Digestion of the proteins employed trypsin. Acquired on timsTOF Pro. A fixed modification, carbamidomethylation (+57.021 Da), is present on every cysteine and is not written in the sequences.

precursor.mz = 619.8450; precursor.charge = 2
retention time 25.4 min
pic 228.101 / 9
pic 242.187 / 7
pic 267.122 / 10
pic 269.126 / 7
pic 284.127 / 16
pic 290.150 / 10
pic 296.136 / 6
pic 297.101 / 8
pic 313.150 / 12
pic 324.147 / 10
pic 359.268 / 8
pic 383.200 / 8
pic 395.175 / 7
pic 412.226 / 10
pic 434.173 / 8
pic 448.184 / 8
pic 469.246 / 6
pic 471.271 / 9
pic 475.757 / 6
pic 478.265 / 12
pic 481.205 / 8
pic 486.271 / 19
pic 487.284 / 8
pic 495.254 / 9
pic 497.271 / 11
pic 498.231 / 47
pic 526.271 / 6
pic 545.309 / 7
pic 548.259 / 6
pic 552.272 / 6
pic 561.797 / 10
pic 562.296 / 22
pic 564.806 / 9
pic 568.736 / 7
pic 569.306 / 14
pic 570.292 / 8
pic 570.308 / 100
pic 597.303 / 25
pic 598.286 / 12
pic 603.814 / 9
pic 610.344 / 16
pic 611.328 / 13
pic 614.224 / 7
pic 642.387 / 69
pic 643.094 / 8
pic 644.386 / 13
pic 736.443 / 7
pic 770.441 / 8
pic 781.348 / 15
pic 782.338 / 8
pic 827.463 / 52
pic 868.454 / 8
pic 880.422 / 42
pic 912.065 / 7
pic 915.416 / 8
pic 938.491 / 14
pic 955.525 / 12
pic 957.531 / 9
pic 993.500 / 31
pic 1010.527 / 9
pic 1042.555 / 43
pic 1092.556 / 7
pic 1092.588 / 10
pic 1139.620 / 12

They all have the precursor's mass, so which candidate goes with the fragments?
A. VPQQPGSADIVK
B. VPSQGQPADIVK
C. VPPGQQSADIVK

Answer: B (VPSQGQPADIVK).

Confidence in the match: 0.99
Marked peaks: 284.127 int PAD; 313.150 int PSQ; 359.268 y3; 412.226 b4; 469.246 b5; 478.265 y9^2; 498.231 int PSQGQ; 561.797 y11-17^2; 569.306 a6; 570.308 y11^2; 597.303 b6; 611.328 p-17^2; 642.387 y6; 770.441 y7; 827.463 y8; 880.422 b9; 938.491 y9-17; 955.525 y9; 993.500 b10; 1042.555 y10; 1092.556 b11; 1139.620 y11